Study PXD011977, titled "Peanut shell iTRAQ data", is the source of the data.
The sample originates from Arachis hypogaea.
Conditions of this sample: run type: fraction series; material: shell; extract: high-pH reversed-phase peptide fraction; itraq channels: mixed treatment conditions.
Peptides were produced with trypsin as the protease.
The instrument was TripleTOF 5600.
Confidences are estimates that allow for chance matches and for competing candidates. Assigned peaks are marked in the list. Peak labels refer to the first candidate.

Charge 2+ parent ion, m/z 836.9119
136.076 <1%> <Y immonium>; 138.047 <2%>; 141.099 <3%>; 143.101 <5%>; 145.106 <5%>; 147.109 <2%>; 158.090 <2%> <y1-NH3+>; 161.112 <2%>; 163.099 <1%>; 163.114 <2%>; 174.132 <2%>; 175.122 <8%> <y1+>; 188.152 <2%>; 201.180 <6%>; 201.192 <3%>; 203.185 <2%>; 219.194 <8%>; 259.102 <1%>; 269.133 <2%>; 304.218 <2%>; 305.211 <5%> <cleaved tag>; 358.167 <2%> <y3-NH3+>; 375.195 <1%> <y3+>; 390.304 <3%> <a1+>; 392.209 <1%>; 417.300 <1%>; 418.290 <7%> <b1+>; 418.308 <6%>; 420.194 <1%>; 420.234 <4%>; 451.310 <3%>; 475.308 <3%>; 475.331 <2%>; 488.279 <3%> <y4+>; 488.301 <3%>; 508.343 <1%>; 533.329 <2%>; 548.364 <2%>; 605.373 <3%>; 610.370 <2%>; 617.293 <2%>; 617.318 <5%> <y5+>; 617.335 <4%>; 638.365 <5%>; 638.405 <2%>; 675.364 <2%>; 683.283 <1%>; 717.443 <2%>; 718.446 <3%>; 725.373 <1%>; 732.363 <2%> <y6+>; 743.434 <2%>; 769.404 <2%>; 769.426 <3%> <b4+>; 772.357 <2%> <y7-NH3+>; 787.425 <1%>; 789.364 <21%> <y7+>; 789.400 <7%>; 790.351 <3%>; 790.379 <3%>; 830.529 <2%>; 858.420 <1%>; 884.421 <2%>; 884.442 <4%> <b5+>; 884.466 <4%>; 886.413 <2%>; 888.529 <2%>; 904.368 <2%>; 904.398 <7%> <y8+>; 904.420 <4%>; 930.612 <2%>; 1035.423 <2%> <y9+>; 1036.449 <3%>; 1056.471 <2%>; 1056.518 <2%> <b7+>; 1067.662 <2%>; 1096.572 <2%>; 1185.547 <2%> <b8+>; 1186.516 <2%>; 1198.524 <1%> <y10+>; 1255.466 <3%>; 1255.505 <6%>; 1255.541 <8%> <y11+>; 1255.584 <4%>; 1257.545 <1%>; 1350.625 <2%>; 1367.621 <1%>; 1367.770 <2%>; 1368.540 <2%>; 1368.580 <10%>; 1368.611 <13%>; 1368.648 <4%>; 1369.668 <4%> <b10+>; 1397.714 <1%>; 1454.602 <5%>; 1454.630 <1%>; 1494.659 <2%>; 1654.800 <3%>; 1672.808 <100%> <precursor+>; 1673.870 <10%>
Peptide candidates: {"(+304.21)-LGYMN(+0.98)GDELAER": "99%"}
Mods: an iTRAQ 8-plex tag on the N-terminus and deamidation on N5 | Chemical formula: C64[13C]7H113N18[15N]O25S | Calculated monoisotopic mass: 1671.8081 Da | Precursor mass error: +0.7 ppm | Bonds covered: 11 of 11 | Observed mass: 1671.809 Da